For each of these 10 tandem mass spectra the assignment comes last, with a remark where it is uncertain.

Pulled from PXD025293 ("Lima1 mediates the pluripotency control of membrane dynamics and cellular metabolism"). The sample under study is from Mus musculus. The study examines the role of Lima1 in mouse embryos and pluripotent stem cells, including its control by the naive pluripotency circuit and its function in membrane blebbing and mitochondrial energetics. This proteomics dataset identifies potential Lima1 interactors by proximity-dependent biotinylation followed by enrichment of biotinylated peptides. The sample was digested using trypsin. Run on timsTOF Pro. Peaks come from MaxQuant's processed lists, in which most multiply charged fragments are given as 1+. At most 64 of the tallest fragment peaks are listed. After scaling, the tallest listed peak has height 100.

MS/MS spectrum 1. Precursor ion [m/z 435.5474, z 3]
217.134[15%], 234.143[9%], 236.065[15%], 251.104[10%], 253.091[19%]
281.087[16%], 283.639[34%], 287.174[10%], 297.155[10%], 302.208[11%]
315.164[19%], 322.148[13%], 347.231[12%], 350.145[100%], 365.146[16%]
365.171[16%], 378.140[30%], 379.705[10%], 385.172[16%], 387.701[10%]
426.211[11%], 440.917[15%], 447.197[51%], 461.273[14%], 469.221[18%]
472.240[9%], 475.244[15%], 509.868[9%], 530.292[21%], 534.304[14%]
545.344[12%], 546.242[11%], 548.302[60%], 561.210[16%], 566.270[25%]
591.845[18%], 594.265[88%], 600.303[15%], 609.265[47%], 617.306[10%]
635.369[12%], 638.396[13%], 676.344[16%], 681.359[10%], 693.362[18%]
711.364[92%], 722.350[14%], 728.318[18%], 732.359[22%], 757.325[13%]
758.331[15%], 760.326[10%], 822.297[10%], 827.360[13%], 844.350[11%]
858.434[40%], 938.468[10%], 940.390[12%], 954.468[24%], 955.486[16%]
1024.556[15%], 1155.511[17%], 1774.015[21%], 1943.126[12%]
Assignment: PDHPFYSNISK
Match probability: 0.99
Mass error: +0.5 ppm
Fragment assignments:
217.134[15%] "?", 234.143[9%] "y2+", 236.065[15%] "?", 251.104[10%] "internal-YS", 253.091[19%] "internal-DH"
281.087[16%] "?", 283.639[34%] "?", 287.174[10%] "?", 297.155[10%] "internal-SNI-H2O", 302.208[11%] "?"
315.164[19%] "internal-SNI", 322.148[13%] "a3+", 347.231[12%] "y3+", 350.145[100%] "b3+", 365.146[16%] "internal-YSN"
365.171[16%] "?", 378.140[30%] "?", 379.705[10%] "?", 385.172[16%] "?", 387.701[10%] "?"
426.211[11%] "?", 440.917[15%] "?", 447.197[51%] "b4+", 461.273[14%] "y4+", 469.221[18%] "?"
472.240[9%] "?", 475.244[15%] "?", 509.868[9%] "?", 530.292[21%] "y5-H2O+", 534.304[14%] "?"
545.344[12%] "?", 546.242[11%] "?", 548.302[60%] "y5+", 561.210[16%] "?", 566.270[25%] "a5+"
591.845[18%] "?", 594.265[88%] "b5+", 600.303[15%] "?", 609.265[47%] "internal-PFYSN", 617.306[10%] "?"
635.369[12%] "?", 638.396[13%] "?", 676.344[16%] "?", 681.359[10%] "?", 693.362[18%] "y6-H2O+"
711.364[92%] "y6+", 722.350[14%] "internal-PFYSNI", 728.318[18%] "?", 732.359[22%] "?", 757.325[13%] "b6+"
758.331[15%] "?", 760.326[10%] "?", 822.297[10%] "?", 827.360[13%] "?", 844.350[11%] "?"
858.434[40%] "y7+", 938.468[10%] "y8-NH3+", 940.390[12%] "b8-H2O+", 954.468[24%] "?", 955.486[16%] "y8+"
1024.556[15%] "?", 1155.511[17%] "?", 1774.015[21%] "?", 1943.126[12%] "?"

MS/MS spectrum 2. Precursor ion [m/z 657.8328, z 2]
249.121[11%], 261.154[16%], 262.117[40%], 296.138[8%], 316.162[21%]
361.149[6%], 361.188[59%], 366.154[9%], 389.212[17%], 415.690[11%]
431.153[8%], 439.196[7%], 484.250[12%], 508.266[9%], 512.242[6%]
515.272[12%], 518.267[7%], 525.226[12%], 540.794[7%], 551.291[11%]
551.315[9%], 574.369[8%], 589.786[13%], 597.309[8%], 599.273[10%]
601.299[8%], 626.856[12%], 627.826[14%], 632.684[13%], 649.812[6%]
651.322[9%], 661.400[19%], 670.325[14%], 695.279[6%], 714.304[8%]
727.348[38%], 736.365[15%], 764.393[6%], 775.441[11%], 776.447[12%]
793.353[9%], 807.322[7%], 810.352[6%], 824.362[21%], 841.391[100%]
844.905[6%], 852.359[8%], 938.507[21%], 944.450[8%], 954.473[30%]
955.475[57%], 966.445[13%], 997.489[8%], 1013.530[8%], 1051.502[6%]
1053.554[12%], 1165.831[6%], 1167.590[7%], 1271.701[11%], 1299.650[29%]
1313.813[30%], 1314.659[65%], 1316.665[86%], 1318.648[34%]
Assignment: FNVINGGSHAGNK
Match probability: 0.99
Mass error: +2.6 ppm
Fragment assignments:
249.121[11%] "?", 261.154[16%] "y2+", 262.117[40%] "b2+", 296.138[8%] "internal-SHA", 316.162[21%] "?"
361.149[6%] "?", 361.188[59%] "b3+", 366.154[9%] "?", 389.212[17%] "y4+", 415.690[11%] "?"
431.153[8%] "?", 439.196[7%] "?", 484.250[12%] "?", 508.266[9%] "?", 512.242[6%] "?"
515.272[12%] "?", 518.267[7%] "y11-H2O++", 525.226[12%] "?", 540.794[7%] "?", 551.291[11%] "?"
551.315[9%] "?", 574.369[8%] "?", 589.786[13%] "?", 597.309[8%] "?", 599.273[10%] "?"
601.299[8%] "?", 626.856[12%] "?", 627.826[14%] "?", 632.684[13%] "?", 649.812[6%] "?"
651.322[9%] "?", 661.400[19%] "?", 670.325[14%] "y7+", 695.279[6%] "?", 714.304[8%] "?"
727.348[38%] "y8+", 736.365[15%] "?", 764.393[6%] "?", 775.441[11%] "?", 776.447[12%] "?"
793.353[9%] "?", 807.322[7%] "?", 810.352[6%] "?", 824.362[21%] "y9-NH3+", 841.391[100%] "y9+"
844.905[6%] "?", 852.359[8%] "?", 938.507[21%] "?", 944.450[8%] "?", 954.473[30%] "y10+"
955.475[57%] "?", 966.445[13%] "?", 997.489[8%] "b10+", 1013.530[8%] "?", 1051.502[6%] "?"
1053.554[12%] "y11+", 1165.831[6%] "?", 1167.590[7%] "y12+", 1271.701[11%] "?", 1299.650[29%] "?"
1313.813[30%] "?", 1314.659[65%] "p+", 1316.665[86%] "?", 1318.648[34%] "?"

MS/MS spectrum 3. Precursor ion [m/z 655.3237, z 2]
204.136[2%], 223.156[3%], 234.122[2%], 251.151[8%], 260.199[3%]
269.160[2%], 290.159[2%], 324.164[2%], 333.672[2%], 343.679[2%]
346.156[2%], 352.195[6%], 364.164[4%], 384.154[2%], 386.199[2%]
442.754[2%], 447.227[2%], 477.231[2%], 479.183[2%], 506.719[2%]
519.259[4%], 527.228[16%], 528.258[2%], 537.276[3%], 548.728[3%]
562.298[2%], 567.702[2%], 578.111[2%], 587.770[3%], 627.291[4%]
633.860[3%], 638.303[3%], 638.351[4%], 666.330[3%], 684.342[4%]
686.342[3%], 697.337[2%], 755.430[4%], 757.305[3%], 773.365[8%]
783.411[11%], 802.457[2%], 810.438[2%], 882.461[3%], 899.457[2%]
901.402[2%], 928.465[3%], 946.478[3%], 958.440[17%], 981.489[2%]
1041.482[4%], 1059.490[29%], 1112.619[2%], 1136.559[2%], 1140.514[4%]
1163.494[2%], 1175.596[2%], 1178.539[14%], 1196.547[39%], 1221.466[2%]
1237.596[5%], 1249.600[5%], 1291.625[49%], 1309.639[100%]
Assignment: IHTGQFVYC(+57.02)GK
Match probability: 0.99
Mass error: +3.3 ppm
Fragment assignments:
204.136[2%] "y2+", 223.156[3%] "a2+", 234.122[2%] "?", 251.151[8%] "b2+", 260.199[3%] "?"
269.160[2%] "?", 290.159[2%] "?", 324.164[2%] "?", 333.672[2%] "b6-H2O++", 343.679[2%] "?"
346.156[2%] "y3-H2O+", 352.195[6%] "b3+", 364.164[4%] "y3+", 384.154[2%] "?", 386.199[2%] "?"
442.754[2%] "?", 447.227[2%] "?", 477.231[2%] "?", 479.183[2%] "?", 506.719[2%] "?"
519.259[4%] "b5-H2O+", 527.228[16%] "y4+", 528.258[2%] "?", 537.276[3%] "b5+", 548.728[3%] "?"
562.298[2%] "?", 567.702[2%] "?", 578.111[2%] "?", 587.770[3%] "?", 627.291[4%] "?"
633.860[3%] "?", 638.303[3%] "?", 638.351[4%] "?", 666.330[3%] "b6-H2O+", 684.342[4%] "b6+"
686.342[3%] "?", 697.337[2%] "?", 755.430[4%] "?", 757.305[3%] "?", 773.365[8%] "y6+"
783.411[11%] "b7+", 802.457[2%] "?", 810.438[2%] "?", 882.461[3%] "?", 899.457[2%] "?"
901.402[2%] "?", 928.465[3%] "b8-H2O+", 946.478[3%] "b8+", 958.440[17%] "y8+", 981.489[2%] "?"
1041.482[4%] "y9-H2O+", 1059.490[29%] "y9+", 1112.619[2%] "?", 1136.559[2%] "?", 1140.514[4%] "?"
1163.494[2%] "?", 1175.596[2%] "?", 1178.539[14%] "y10-H2O+", 1196.547[39%] "y10+", 1221.466[2%] "?"
1237.596[5%] "?", 1249.600[5%] "?", 1291.625[49%] "?", 1309.639[100%] "p+"

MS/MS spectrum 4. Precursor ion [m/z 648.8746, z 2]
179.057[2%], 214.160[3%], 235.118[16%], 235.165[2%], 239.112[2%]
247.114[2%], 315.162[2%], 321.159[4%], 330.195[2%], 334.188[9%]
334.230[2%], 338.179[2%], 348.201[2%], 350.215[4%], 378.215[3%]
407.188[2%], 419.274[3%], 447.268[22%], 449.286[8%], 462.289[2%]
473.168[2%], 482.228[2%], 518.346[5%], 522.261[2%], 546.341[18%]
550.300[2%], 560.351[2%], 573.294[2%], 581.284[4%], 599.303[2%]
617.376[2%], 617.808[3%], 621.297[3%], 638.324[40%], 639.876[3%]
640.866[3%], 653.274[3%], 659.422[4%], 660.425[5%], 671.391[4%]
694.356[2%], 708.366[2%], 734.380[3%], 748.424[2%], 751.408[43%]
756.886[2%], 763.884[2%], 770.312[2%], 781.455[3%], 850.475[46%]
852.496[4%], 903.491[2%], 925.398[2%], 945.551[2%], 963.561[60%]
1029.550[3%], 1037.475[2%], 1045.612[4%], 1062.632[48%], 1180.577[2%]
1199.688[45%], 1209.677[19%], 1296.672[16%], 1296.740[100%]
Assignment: PHVLVLGSGVYR
Match probability: 0.99
Mass error: -0.3 ppm
Fragment assignments:
179.057[2%] "?", 214.160[3%] "?", 235.118[16%] "b2+", 235.165[2%] "?", 239.112[2%] "?"
247.114[2%] "?", 315.162[2%] "?", 321.159[4%] "y2-NH3+", 330.195[2%] "?", 334.188[9%] "b3+"
334.230[2%] "?", 338.179[2%] "y2+", 348.201[2%] "?", 350.215[4%] "internal-HVL", 378.215[3%] "?"
407.188[2%] "internal-SGVY", 419.274[3%] "a4+", 447.268[22%] "b4+", 449.286[8%] "internal-HVLV", 462.289[2%] "?"
473.168[2%] "?", 482.228[2%] "?", 518.346[5%] "a5+", 522.261[2%] "?", 546.341[18%] "b5+"
550.300[2%] "?", 560.351[2%] "?", 573.294[2%] "?", 581.284[4%] "?", 599.303[2%] "?"
617.376[2%] "?", 617.808[3%] "?", 621.297[3%] "y6-NH3+", 638.324[40%] "y6+", 639.876[3%] "p-H2O++"
640.866[3%] "?", 653.274[3%] "?", 659.422[4%] "b6+", 660.425[5%] "?", 671.391[4%] "?"
694.356[2%] "?", 708.366[2%] "?", 734.380[3%] "y7-NH3+", 748.424[2%] "?", 751.408[43%] "y7+"
756.886[2%] "?", 763.884[2%] "?", 770.312[2%] "?", 781.455[3%] "?", 850.475[46%] "y8+"
852.496[4%] "?", 903.491[2%] "?", 925.398[2%] "?", 945.551[2%] "y9-H2O+", 963.561[60%] "y9+"
1029.550[3%] "?", 1037.475[2%] "?", 1045.612[4%] "y10-NH3+", 1062.632[48%] "y10+", 1180.577[2%] "?"
1199.688[45%] "y11+", 1209.677[19%] "?", 1296.672[16%] "?", 1296.740[100%] "p+"

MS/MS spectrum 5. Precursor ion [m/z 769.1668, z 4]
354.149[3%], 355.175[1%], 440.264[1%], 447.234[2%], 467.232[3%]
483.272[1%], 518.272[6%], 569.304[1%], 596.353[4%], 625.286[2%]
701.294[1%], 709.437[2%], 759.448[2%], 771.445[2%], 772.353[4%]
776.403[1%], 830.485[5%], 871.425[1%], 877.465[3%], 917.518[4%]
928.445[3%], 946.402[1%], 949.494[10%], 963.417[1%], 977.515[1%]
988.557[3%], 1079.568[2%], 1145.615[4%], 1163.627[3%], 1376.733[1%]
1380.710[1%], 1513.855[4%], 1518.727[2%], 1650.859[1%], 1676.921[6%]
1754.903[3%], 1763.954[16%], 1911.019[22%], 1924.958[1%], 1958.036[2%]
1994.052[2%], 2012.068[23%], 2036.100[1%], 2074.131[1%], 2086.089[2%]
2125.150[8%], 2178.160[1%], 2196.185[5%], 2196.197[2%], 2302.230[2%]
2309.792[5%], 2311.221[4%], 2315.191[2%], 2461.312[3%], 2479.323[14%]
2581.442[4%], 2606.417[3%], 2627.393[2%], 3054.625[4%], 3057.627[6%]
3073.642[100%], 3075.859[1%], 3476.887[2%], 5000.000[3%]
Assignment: C(+39.99)PLLKPWALTFSYGRALQASALKAWGGK
Match probability: 0.70
Fragment assignments:
354.149[3%] "b3+", 355.175[1%] "internal-PWA", 440.264[1%] "?", 447.234[2%] "y4+", 467.232[3%] "b4+"
483.272[1%] "internal-KPWA", 518.272[6%] "y5+", 569.304[1%] "internal-PWALT", 596.353[4%] "?", 625.286[2%] "?"
701.294[1%] "?", 709.437[2%] "?", 759.448[2%] "y7+", 771.445[2%] "?", 772.353[4%] "?"
776.403[1%] "?", 830.485[5%] "y8+", 871.425[1%] "?", 877.465[3%] "?", 917.518[4%] "y9+"
928.445[3%] "?", 946.402[1%] "?", 949.494[10%] "b8+", 963.417[1%] "?", 977.515[1%] "?"
988.557[3%] "y10+", 1079.568[2%] "?", 1145.615[4%] "b10-H2O+", 1163.627[3%] "b10+", 1376.733[1%] "?"
1380.710[1%] "b12-NH3+", 1513.855[4%] "y15+", 1518.727[2%] "?", 1650.859[1%] "?", 1676.921[6%] "y16+"
1754.903[3%] "?", 1763.954[16%] "y17+", 1911.019[22%] "y18+", 1924.958[1%] "?", 1958.036[2%] "b17+"
1994.052[2%] "y19-H2O+", 2012.068[23%] "y19+", 2036.100[1%] "?", 2074.131[1%] "?", 2086.089[2%] "b18+"
2125.150[8%] "y20+", 2178.160[1%] "y21-H2O+", 2196.185[5%] "?", 2196.197[2%] "y21+", 2302.230[2%] "?"
2309.792[5%] "?", 2311.221[4%] "?", 2315.191[2%] "b21+", 2461.312[3%] "y23-H2O+", 2479.323[14%] "y23+"
2581.442[4%] "?", 2606.417[3%] "?", 2627.393[2%] "b24+", 3054.625[4%] "?", 3057.627[6%] "?"
3073.642[100%] "p+", 3075.859[1%] "?", 3476.887[2%] "?", 5000.000[3%] "?"

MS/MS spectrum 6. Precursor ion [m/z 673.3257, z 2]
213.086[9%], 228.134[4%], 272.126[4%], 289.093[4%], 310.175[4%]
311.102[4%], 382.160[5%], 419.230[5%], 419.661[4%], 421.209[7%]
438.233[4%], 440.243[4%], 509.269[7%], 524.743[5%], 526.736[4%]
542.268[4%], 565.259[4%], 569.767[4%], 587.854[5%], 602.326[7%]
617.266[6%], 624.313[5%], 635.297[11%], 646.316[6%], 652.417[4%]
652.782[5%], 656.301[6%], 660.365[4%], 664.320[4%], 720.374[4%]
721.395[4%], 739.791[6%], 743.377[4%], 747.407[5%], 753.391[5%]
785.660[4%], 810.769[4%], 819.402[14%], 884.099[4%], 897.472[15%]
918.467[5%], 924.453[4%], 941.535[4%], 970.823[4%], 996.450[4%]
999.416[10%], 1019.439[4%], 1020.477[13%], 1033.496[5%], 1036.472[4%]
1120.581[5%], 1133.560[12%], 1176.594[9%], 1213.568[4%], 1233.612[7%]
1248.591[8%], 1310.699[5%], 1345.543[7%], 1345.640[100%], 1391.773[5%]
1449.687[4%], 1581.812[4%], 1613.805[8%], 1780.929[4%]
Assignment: PDLSNFYAQYK
Match probability: 0.99
Mass error: +1.4 ppm
Fragment assignments:
213.086[9%] "b2+", 228.134[4%] "?", 272.126[4%] "?", 289.093[4%] "?", 310.175[4%] "y2+"
311.102[4%] "?", 382.160[5%] "?", 419.230[5%] "?", 419.661[4%] "?", 421.209[7%] "y3-NH3+"
438.233[4%] "y3+", 440.243[4%] "?", 509.269[7%] "y4+", 524.743[5%] "?", 526.736[4%] "?"
542.268[4%] "?", 565.259[4%] "?", 569.767[4%] "?", 587.854[5%] "?", 602.326[7%] "?"
617.266[6%] "?", 624.313[5%] "?", 635.297[11%] "?", 646.316[6%] "?", 652.417[4%] "?"
652.782[5%] "?", 656.301[6%] "b6-H2O+", 660.365[4%] "?", 664.320[4%] "p-H2O++", 720.374[4%] "?"
721.395[4%] "?", 739.791[6%] "?", 743.377[4%] "?", 747.407[5%] "?", 753.391[5%] "?"
785.660[4%] "?", 810.769[4%] "?", 819.402[14%] "y6+", 884.099[4%] "?", 897.472[15%] "?"
918.467[5%] "?", 924.453[4%] "?", 941.535[4%] "?", 970.823[4%] "?", 996.450[4%] "?"
999.416[10%] "?", 1019.439[4%] "b9-NH3+", 1020.477[13%] "y8+", 1033.496[5%] "?", 1036.472[4%] "b9+"
1120.581[5%] "?", 1133.560[12%] "y9+", 1176.594[9%] "?", 1213.568[4%] "?", 1233.612[7%] "?"
1248.591[8%] "y10+", 1310.699[5%] "?", 1345.543[7%] "?", 1345.640[100%] "p+", 1391.773[5%] "?"
1449.687[4%] "?", 1581.812[4%] "?", 1613.805[8%] "?", 1780.929[4%] "?"

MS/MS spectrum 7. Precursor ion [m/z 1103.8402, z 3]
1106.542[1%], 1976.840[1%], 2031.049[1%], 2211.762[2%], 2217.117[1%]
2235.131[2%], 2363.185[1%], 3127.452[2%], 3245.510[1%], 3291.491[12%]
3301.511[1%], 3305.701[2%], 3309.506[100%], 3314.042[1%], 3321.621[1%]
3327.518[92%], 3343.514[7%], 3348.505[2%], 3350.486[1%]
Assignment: unidentified

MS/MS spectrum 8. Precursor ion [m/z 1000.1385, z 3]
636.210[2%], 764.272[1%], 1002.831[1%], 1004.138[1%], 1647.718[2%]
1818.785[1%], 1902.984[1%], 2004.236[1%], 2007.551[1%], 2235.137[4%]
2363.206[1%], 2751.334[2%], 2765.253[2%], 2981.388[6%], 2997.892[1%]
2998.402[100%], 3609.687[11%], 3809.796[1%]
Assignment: SC(+57.02)DC(+57.02)LQGFQLTHSLGGGTGSGM(+15.99)GTLLISK
Match probability: 0.90
Mass error: -1.9 ppm
Fragment assignments:
636.210[2%] "b5+", 764.272[1%] "b6+", 1002.831[1%] "?", 1004.138[1%] "?", 1647.718[2%] "b14+"
1818.785[1%] "b17+", 1902.984[1%] "y20+", 2004.236[1%] "?", 2007.551[1%] "?", 2235.137[4%] "y23+"
2363.206[1%] "y24+", 2751.334[2%] "y27+", 2765.253[2%] "b27+", 2981.388[6%] "?", 2997.892[1%] "?"
2998.402[100%] "p+", 3609.687[11%] "?", 3809.796[1%] "?"

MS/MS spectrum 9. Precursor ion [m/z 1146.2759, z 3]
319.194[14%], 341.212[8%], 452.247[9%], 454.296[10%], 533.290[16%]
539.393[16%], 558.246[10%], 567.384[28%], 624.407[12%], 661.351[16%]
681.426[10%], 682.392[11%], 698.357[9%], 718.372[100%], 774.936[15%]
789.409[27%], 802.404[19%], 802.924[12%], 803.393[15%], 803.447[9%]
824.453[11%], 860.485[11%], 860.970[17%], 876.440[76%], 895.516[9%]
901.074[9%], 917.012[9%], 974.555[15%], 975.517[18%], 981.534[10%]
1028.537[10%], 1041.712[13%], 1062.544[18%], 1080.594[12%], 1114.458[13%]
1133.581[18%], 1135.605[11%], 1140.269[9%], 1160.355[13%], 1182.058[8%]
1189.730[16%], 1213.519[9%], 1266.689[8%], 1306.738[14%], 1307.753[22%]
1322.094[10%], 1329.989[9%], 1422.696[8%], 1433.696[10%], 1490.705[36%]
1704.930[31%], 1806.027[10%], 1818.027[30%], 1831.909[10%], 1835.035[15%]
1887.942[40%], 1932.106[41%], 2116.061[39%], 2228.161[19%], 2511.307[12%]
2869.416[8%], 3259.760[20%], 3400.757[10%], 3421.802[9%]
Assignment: AVGFC(+57.02)LALLWGC(+57.02)ALAAAAAQGKEVVLLDFAAMK isolated at M+1
Match probability: 0.25
Fragment assignments:
319.194[14%] "?", 341.212[8%] "?", 452.247[9%] "?", 454.296[10%] "?", 533.290[16%] "?"
539.393[16%] "?", 558.246[10%] "?", 567.384[28%] "?", 624.407[12%] "?", 661.351[16%] "?"
681.426[10%] "?", 682.392[11%] "y12++", 698.357[9%] "?", 718.372[100%] "?", 774.936[15%] "y14++"
789.409[27%] "?", 802.404[19%] "?", 802.924[12%] "?", 803.393[15%] "?", 803.447[9%] "?"
824.453[11%] "?", 860.485[11%] "?", 860.970[17%] "?", 876.440[76%] "?", 895.516[9%] "?"
901.074[9%] "?", 917.012[9%] "y18++", 974.555[15%] "?", 975.517[18%] "?", 981.534[10%] "?"
1028.537[10%] "?", 1041.712[13%] "?", 1062.544[18%] "?", 1080.594[12%] "?", 1114.458[13%] "?"
1133.581[18%] "?", 1135.605[11%] "?", 1140.269[9%] "p-NH3+++", 1160.355[13%] "?", 1182.058[8%] "?"
1189.730[16%] "?", 1213.519[9%] "?", 1266.689[8%] "?", 1306.738[14%] "?", 1307.753[22%] "?"
1322.094[10%] "?", 1329.989[9%] "?", 1422.696[8%] "?", 1433.696[10%] "?", 1490.705[36%] "?"
1704.930[31%] "?", 1806.027[10%] "?", 1818.027[30%] "?", 1831.909[10%] "?", 1835.035[15%] "?"
1887.942[40%] "b19+", 1932.106[41%] "?", 2116.061[39%] "?", 2228.161[19%] "?", 2511.307[12%] "b25-NH3+"
2869.416[8%] "?", 3259.760[20%] "?", 3400.757[10%] "?", 3421.802[9%] "?"

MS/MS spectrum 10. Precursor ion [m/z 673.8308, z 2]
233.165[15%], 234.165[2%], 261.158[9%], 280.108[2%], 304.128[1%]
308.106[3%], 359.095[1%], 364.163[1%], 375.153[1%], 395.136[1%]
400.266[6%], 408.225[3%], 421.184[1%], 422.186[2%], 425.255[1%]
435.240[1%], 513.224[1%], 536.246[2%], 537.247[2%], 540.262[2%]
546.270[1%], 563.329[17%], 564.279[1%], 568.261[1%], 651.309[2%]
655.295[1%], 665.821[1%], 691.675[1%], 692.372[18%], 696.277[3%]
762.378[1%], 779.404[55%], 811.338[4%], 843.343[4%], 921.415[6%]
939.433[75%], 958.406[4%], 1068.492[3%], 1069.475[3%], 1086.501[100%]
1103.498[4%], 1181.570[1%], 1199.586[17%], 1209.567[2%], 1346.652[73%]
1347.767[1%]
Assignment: FLFC(+57.02)SEYRPK
Match probability: 0.99
Mass error: -1.4 ppm
Fragment assignments:
233.165[15%] "a2+", 234.165[2%] "?", 261.158[9%] "b2+", 280.108[2%] "?", 304.128[1%] "?"
308.106[3%] "internal-FC(+57.02)", 359.095[1%] "?", 364.163[1%] "?", 375.153[1%] "?", 395.136[1%] "internal-FC(+57.02)S"
400.266[6%] "y3+", 408.225[3%] "b3+", 421.184[1%] "?", 422.186[2%] "?", 425.255[1%] "?"
435.240[1%] "?", 513.224[1%] "?", 536.246[2%] "internal-SEYR", 537.247[2%] "?", 540.262[2%] "a4+"
546.270[1%] "internal-EYRP", 563.329[17%] "y4+", 564.279[1%] "?", 568.261[1%] "b4+", 651.309[2%] "?"
655.295[1%] "b5+", 665.821[1%] "?", 691.675[1%] "?", 692.372[18%] "y5+", 696.277[3%] "?"
762.378[1%] "y6-NH3+", 779.404[55%] "y6+", 811.338[4%] "?", 843.343[4%] "?", 921.415[6%] "y7-H2O+"
939.433[75%] "y7+", 958.406[4%] "?", 1068.492[3%] "y8-H2O+", 1069.475[3%] "y8-NH3+", 1086.501[100%] "y8+"
1103.498[4%] "b8+", 1181.570[1%] "y9-H2O+", 1199.586[17%] "y9+", 1209.567[2%] "?", 1346.652[73%] "p+"
1347.767[1%] "?"